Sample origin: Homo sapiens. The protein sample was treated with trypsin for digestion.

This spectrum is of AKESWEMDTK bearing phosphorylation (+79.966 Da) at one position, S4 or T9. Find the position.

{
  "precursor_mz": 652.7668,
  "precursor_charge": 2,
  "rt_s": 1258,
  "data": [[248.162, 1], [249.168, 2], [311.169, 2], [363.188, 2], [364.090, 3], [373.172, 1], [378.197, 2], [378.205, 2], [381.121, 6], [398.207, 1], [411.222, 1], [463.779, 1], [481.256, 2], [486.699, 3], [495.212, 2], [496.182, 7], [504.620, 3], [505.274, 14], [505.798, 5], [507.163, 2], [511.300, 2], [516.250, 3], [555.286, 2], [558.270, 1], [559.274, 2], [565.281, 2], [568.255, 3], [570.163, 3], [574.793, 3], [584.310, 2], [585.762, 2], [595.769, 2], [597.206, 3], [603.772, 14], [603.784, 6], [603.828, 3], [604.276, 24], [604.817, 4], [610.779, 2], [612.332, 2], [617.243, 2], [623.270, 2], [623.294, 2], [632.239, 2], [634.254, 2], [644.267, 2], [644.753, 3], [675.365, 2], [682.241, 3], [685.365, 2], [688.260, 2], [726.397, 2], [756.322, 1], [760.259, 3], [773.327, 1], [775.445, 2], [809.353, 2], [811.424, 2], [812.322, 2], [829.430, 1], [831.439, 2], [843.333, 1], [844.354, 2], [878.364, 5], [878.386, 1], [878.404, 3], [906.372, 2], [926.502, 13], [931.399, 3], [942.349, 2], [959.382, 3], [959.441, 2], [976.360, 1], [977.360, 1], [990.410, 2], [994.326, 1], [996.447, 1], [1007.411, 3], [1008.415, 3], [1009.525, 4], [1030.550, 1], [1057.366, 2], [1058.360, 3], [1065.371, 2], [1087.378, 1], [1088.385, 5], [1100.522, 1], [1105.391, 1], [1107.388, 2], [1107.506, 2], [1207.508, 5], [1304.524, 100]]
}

Localization to S4 is in line with b4 at 496.182, b7 at 942.349 and b8 at 1057.366; localization to T9 is not. The modification sits at S4, so the peptide is AKES[Phospho]WEMDTK.

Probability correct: 99%
Peak assignments: y2 (248.162); y3 (363.188); y5 (623.270); y6 (809.353); y7 (976.360); y8 (1105.391); y9²⁺ (617.243); b4 (496.182); b7 (942.349); b8 (1057.366); y7-H3PO4 (878.364); y8-H3PO4 (1007.411); y8-H2O (1087.378); y8-NH3 (1088.385); y9-H3PO4²⁺ (568.255); b3-H2O (311.169); b4-H3PO4 (398.207); b7-H3PO4 (844.354); b8-H3PO4 (959.382); parent-H3PO4²⁺ (603.772); parent (1304.524); y8-H3PO4 M+1 (1008.415); b8 M+1 (1058.360)